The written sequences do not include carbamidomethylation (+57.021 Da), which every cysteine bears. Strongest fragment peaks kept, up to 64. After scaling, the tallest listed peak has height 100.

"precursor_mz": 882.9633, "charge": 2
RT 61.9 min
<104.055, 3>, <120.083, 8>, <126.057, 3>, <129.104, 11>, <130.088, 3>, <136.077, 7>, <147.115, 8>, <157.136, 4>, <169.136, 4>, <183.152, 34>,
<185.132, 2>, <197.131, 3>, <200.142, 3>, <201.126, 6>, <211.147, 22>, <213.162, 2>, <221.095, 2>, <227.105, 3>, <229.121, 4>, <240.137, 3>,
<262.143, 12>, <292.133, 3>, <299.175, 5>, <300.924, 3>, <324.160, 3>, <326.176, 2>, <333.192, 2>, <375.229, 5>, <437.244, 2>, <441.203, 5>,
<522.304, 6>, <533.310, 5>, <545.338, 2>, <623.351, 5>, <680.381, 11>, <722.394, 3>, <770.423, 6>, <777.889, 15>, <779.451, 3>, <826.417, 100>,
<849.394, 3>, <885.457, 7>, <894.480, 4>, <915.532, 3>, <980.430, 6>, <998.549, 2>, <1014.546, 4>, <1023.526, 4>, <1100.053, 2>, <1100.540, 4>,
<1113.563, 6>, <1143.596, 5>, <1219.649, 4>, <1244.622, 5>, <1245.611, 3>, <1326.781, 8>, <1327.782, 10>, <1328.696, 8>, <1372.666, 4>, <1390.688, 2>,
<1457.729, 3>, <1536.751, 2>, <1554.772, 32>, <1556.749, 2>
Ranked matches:
* LPPEGQEMLFTFIDK	0.99
PTMs: none | Theoretical neutral mass: 1763.8804 Da | Error: +17.9 ppm | Matched intensity: 65% | Stretches of unproven order: G5-Q6, M8-L9
Peak assignments: 104.055 immonium M | 120.083 immonium F | 129.104 y1-H2O | 130.088 y1-NH3 | 147.115 y1 | 183.152 a2 | 201.126 int(ID-CO) | 211.147 b2 | 227.105 int(PE) | 229.121 int(ID) | 262.143 y2 | 324.160 int(PPE) | 375.229 y3 | 437.244 b4 | 522.304 y4 | 623.351 y5 | 770.423 y6 | 777.889 y13^2 | 826.417 y14^2 | 1014.546 y8 | 1143.596 y9 | 1390.688 b12 | 1457.729 y12 | 1536.751 y13-H2O | 1554.772 y13

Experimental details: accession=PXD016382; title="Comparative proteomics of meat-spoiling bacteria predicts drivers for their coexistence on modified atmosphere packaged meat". Sample details: material: bacterial cells; medium: meat simulation medium; time: exponential growth phase. enzyme=trypsin. These are HCD spectra acquired on Q Exactive HF-X.